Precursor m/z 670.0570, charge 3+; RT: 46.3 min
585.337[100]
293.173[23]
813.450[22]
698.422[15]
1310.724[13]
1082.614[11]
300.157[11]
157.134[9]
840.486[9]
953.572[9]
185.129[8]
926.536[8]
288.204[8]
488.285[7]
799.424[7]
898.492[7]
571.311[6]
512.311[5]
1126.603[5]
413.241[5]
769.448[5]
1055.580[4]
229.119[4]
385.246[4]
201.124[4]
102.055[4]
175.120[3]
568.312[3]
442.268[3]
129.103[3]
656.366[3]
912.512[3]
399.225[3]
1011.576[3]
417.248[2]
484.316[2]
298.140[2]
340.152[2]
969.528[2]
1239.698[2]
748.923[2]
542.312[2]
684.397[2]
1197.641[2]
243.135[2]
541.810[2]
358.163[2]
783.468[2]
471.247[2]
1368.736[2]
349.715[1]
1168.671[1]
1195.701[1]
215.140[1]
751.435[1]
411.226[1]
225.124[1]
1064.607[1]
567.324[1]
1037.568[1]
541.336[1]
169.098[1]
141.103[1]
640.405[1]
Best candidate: LADLVKEALELDIPAELR - secure, 99%
Modified residues: none | Formula: C90H154N22O29 | Mass error: +11.9 ppm | Intensity explained: 89% | Bonds covered: 16 of 17 | Source protein: Pyruvate:ferredoxin oxidoreductase (poR, Q726T1) | Protein positions: 890-907 | Taxon: Nitratidesulfovibrio vulgaris | Observed mass: 2007.149 Da | Stretches of unproven order: L1-A2
Explained peaks: 102.055 is imm(E), 141.103 is int. PA-CO, 157.134 is a(2), 169.098 is int. PA, 175.120 is y(1), 185.129 is b(2), 201.124 is int. DL-CO, 215.140 is int. LE-CO, 225.124 is int. LE-H2O, 229.119 is int. DL, 243.135 is int. LE, 288.204 is y(2), 293.173 is y(5)²⁺, 298.140 is int. PAE, 300.157 is b(3), 340.152 is int. ELD-H2O, 349.715 is y(6)²⁺, 358.163 is int. ELD, 385.246 is a(4), 399.225 is int. ADLV, 411.226 is int. IPAE, 413.241 is b(4), 417.248 is y(3), 442.268 is int. KEAL, 471.247 is int. LELD, 484.316 is a(5), 488.285 is y(4), 512.311 is b(5), 541.810 is b(10)²⁺, 542.312 is b(10)²⁺ iso1, 567.324 is y(5)-H2O, 568.312 is y(5)-NH3, 585.337 is y(5), 640.405 is b(6), 698.422 is y(6), 748.923 is y(13)²⁺, 751.435 is b(7)-H2O, 769.448 is b(7), 813.450 is y(7), 840.486 is b(8), 912.512 is y(16)²⁺, 926.536 is y(8), 953.572 is b(9), 1037.568 is y(9)-H2O, 1055.580 is y(9), 1064.607 is b(10)-H2O, 1082.614 is b(10), 1168.671 is y(10), 1195.701 is b(11), 1239.698 is y(11), 1310.724 is b(12), 1368.736 is y(12)

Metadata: Organisms in this study: Nitratidesulfovibrio vulgaris str. Hildenborough and Methanococcus maripaludis S2. The sample: material: whole cells; medium: CCMA medium, anaerobic, 37 °C; time: stationary phase. Proteolysis: trypsin. Mass spectrometer: Orbitrap Exploris 480. Fragmentation method: HCD.